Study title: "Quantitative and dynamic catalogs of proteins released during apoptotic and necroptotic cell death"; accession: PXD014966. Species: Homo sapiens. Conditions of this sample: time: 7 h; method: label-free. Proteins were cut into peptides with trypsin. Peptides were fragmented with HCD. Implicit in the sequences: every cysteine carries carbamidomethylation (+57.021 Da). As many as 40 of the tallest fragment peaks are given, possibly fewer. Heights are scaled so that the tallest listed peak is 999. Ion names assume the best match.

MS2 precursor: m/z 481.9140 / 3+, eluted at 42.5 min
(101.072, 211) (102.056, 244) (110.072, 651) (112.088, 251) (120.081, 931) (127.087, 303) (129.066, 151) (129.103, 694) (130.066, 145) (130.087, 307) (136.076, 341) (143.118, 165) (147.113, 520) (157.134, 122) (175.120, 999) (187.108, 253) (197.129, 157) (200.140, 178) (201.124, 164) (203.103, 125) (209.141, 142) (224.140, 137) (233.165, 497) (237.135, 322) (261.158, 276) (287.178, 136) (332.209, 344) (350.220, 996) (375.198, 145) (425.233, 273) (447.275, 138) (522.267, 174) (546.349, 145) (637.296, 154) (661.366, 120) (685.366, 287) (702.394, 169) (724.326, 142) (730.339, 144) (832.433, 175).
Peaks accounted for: y1 +K = 147.113 | y2 +N = 261.158 | y3 +N = 375.198 | y4 +F = 522.267 | y5 +D = 637.296 | y6 +S = 724.326 | b2 +HV = 237.135 | b3 +I = 350.220 | b4 +P = 447.275 | b4++ = 224.140 | b5 +V = 546.349 | y1-H2O = 129.103 | y1-NH3 = 130.087 | b3-H2O = 332.209 | b7-H2O = 702.394 | a2 = 209.141 | internal VS = 187.108 | internal PV = 197.129 | imm(H) = 110.072 | imm(F) = 120.081
Interpretation: HVIPVSSSDFNNK
Probability correct: 99%
PTMs: none | Mass error: +3.3 ppm | Matched intensity: 57% | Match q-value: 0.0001 | Precursor neutral mass: 1442.720 Da | Residues the ladder does not order: H1-V2